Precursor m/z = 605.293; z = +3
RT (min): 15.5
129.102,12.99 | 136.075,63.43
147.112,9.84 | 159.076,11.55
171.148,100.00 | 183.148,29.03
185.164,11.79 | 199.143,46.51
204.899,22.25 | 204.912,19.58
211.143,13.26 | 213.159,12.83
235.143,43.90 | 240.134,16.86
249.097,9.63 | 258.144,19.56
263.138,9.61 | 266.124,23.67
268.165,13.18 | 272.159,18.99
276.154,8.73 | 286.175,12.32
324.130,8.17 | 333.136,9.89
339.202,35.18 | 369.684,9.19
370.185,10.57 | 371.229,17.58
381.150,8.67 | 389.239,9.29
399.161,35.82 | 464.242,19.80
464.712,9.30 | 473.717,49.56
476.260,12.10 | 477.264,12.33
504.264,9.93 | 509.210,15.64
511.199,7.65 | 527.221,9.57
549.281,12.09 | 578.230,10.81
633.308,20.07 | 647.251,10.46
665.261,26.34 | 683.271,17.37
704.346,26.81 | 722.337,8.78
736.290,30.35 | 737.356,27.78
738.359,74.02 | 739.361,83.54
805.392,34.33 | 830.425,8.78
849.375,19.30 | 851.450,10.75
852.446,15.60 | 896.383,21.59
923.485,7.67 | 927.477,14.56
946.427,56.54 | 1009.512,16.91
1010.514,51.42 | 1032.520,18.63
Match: HQDQSSVGGLTAEDIEK
Match confidence: 0.99
Chemical formula: C74H120N22O31
Calculated monoisotopic mass: 1812.8490 Da
Share of listed intensity explained: 26%
Bonds covered: 13 of 16
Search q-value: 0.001
Species: Mus musculus
Precursor neutral mass: 1812.857 Da
Termini: one end was not made by the enzyme
Assigned peaks: y1-H2O 129.102, y1 147.112, b2-NH3 249.097, y2-H2O 258.144, b2 266.124, internal-LTA-H2O 268.165, internal-GLT 272.159, y2 276.154, internal-LTA 286.175, b6-H2O²⁺ 333.136, y3-H2O 371.229, b3 381.150, y3 389.239, y4 504.264, b4 509.210, b5-H2O 578.230, y5 633.308, b6-H2O 665.261, b6 683.271, y6 704.346, y7 805.392, b9 896.383, y10 1032.520

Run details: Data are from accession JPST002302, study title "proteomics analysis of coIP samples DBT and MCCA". Sample organism: Mus musculus. Sample details: treatment: anti-MCCA antibody pull-down. Proteolysis was carried out with trypsin. Acquired on Q Exactive with HCD.